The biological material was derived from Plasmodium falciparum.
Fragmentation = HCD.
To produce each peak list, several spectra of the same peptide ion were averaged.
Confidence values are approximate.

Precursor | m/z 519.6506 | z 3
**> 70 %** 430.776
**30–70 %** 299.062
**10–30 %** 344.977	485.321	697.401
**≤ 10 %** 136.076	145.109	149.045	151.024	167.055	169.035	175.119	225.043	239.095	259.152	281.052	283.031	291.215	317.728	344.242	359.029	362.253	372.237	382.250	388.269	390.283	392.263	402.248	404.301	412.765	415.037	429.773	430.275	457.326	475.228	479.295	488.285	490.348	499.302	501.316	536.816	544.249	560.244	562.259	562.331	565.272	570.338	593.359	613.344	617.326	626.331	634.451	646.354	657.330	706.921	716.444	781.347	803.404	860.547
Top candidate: [iTRAQ4plex]-NILPDPEK[iTRAQ4plex]AK[iTRAQ4plex]
Match confidence: 99%
Alternative assignments: -
Modified residues: an iTRAQ 4-plex tag on the N-terminus, an iTRAQ 4-plex tag on K8 and an iTRAQ 4-plex tag on K10 | Calculated mass: 1555.9299 Da | Explained intensity: 55% | Bond coverage: 9 of 9 | Source protein: Adenosylhomocysteinase (PFE1050w, P50250) | Organism: Plasmodium falciparum | Residues whose order the peaks leave open: none
Peaks accounted for: 145.109 intact tag | 259.152 b1 | 291.215 y1 | 317.728 y3 2+ | 344.242 a2 | 362.253 y2 | 372.237 b2 | 382.250 y4 2+ | 402.248 int(EK[iTRAQ4plex]) | 430.776 y5 2+ | 457.326 a3 | 485.321 b3 | 488.285 y6 2+ | 499.302 int(PEK[iTRAQ4plex]) | 536.816 y7 2+ | 570.338 int(PEK[iTRAQ4plex]A) | 593.359 y8 2+ | 634.451 y3 | 697.401 b5 | 860.547 y5